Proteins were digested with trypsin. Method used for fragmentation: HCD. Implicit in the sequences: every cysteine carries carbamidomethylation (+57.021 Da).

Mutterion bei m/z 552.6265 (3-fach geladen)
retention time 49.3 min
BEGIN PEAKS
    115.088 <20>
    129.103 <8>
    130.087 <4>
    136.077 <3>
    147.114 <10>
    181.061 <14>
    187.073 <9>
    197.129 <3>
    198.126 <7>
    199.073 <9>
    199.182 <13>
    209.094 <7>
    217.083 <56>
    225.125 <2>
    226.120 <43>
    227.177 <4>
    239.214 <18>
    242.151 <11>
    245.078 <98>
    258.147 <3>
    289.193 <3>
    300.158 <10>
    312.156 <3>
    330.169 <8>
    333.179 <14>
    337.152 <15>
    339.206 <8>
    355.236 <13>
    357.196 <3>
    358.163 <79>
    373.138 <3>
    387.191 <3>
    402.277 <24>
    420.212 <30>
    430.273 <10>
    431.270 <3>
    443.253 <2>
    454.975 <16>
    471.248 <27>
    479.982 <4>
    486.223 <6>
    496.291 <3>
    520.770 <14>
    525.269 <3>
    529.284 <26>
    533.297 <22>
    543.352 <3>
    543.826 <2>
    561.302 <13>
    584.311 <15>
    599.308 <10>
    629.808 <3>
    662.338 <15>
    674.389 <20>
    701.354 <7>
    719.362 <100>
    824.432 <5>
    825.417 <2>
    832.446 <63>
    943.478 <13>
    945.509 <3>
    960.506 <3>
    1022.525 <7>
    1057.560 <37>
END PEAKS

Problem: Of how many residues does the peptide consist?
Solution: 15 amino acid residues.

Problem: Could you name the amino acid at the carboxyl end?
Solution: K = lysine.

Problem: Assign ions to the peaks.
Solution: 129.103: y(1)-H2O+ | 130.087: y(1)-NH3+ | 147.114: y(1)+ | 187.073: internal-GE | 198.126: internal-QP-CO | 199.182: internal-LI-CO | 217.083: a(2)+ | 226.120: internal-QP | 227.177: internal-LI | 242.151: internal-IQ | 245.078: b(2)+ | 258.147: y(2)-H2O+ | 300.158: internal-LGE | 330.169: a(3)+ | 333.179: y(3)+ | 339.206: internal-IQP | 355.236: internal-LIQ | 358.163: b(3)+ | 387.191: internal-GELS | 420.212: y(4)+ | 443.253: a(4)+ | 471.248: b(4)+ | 520.770: y(10)-NH3++ | 525.269: internal-PQLGE | 529.284: y(10)++ | 533.297: y(5)+ | 584.311: y(11)-H2O++ | 599.308: b(5)+ | 662.338: y(6)+ | 701.354: y(7)-H2O+ | 719.362: y(7)+ | 832.446: y(8)+ | 943.478: y(9)-NH3+ | 960.506: y(9)+ | 1057.560: y(10)+

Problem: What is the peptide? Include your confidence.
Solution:
#1 DELIQPQLGELSGEK (confident)